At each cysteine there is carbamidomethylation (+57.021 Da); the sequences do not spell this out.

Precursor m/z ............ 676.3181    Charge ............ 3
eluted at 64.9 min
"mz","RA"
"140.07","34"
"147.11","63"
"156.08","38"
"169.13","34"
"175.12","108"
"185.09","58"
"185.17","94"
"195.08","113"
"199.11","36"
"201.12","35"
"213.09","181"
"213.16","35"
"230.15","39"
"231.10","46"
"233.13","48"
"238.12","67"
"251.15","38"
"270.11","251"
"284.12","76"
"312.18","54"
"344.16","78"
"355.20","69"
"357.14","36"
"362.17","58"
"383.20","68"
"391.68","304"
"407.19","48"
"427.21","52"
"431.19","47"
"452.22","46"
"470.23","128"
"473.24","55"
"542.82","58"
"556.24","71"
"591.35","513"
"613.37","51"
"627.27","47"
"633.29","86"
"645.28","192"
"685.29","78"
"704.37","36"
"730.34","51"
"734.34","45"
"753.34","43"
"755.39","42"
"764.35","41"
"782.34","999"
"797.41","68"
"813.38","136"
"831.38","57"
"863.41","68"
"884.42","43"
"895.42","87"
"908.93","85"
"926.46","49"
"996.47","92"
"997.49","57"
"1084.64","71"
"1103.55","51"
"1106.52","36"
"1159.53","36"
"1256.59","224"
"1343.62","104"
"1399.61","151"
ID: ETAPGDISPYTIPEEDRH
Estimated probability: 99%
Also possible: none close
Modified residues: none; Monoisotopic mass: 2025.9280 Da; Matched intensity: 52%; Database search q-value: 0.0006; Neutral mass: 2025.932 Da; Specificity: one end was not made by the enzyme
Fragment annotation:
| m/z | ion |
|---|---|
| 782.34 | y6 |
| 391.68 | y6++ |
| 270.11 | y4-NH3++ |
| 1256.59 | y10 |
| 213.09 | b2-H2O |
| 470.23 | int. PGDIS |
| 1343.62 | y11 |
| 996.47 | y8 |
| 895.42 | y7 |
| 344.16 | int. PYT-H2O |
| 685.29 | y5 |
| 284.12 | b3-H2O |
| 556.24 | y4 |
| 863.41 | y15++ |
| 185.09 | int. SP |
| 362.17 | int. PYT |
| 312.18 | y2 |
| 427.21 | y3 |
| 627.27 | int. PEEDR |
| 231.10 | b2 |
| 753.34 | b8-H2O |
| 764.35 | y6-H2O |
| 156.08 | y1 |
| 1159.53 | y9 |
| 201.12 | int. IS |

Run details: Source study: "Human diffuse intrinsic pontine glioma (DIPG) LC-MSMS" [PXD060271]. This sample is of Homo sapiens origin. Peptides were generated by digestion with trypsin. Recorded with HCD fragmentation (instrument: Q Exactive HF).